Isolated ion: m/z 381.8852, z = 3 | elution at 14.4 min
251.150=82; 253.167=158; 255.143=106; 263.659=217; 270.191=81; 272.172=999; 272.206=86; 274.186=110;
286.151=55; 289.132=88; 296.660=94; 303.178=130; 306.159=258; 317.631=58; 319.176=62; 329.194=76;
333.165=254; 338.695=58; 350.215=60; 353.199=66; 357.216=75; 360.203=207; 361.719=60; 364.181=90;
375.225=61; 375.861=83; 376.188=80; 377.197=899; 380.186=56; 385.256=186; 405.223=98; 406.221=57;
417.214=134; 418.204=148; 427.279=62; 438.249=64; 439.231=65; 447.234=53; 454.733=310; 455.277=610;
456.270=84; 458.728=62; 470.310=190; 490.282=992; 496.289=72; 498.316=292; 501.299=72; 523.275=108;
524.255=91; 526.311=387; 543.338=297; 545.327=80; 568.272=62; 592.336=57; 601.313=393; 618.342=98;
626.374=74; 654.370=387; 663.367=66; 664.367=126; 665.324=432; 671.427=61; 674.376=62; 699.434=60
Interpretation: LRANAQLAMR
Match probability: 0.99
Runners-up: nothing close
Molecular formula: C47H86N18O13S; Mass error: -0.4 ppm; Intensity explained: 48%; Backbone bonds with an ion: 6 of 9; Protein: Ribonucleoside-diphosphate reductase (MXAN_5057, Q1D2B1); Protein positions: 461-470; Precursor neutral mass: 1142.634 Da; Order taken from the database: L1-R2, A3-N4, M9-R10
Explained peaks:
253.167,b2-NH3
255.143,b5-NH3²⁺
263.659,b5²⁺
270.191,b2
289.132,y2-NH3
306.159,y2
319.176,b6-NH3²⁺
375.225,b7-H2O²⁺
377.197,y3
427.279,a4
438.249,b4-NH3
455.277,b4
490.282,y4
498.316,a5
526.311,b5
601.313,y5-NH3
618.342,y5
626.374,a6
654.370,b6

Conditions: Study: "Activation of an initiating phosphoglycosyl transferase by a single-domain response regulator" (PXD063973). The sample material stems from Myxococcus xanthus DK 1622. Sample conditions: strain: DK1622 background; material: cells. Digest: trypsin. These are HCD spectra acquired on Orbitrap Exploris 480.